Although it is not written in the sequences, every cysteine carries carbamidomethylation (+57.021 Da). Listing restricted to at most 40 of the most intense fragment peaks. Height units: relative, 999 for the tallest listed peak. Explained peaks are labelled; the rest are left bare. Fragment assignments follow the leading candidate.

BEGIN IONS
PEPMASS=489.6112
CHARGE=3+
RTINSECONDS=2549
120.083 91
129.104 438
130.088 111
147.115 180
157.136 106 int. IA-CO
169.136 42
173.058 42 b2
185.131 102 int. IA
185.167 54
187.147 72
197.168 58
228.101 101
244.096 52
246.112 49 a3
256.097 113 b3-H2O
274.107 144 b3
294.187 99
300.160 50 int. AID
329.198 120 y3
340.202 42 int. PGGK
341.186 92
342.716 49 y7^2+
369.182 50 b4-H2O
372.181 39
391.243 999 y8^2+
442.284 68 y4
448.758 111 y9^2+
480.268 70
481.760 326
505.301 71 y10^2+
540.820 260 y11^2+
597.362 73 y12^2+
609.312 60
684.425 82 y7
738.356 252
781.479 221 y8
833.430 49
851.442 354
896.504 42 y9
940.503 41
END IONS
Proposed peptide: DGTIAIDPGGKLPGR, near certain
Formula: C63H107N19O21; Monoisotopic mass: 1465.7889 Da; Precursor mass error: +15.6 ppm; Matched intensity: 52%; Cleavages seen: 9 of 14; Measured neutral mass: 1465.812 Da

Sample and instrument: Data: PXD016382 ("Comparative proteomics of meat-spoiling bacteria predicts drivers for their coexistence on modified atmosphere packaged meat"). The protease here was trypsin. Mass spectrometer: Q Exactive HF-X. Fragmentation method: HCD.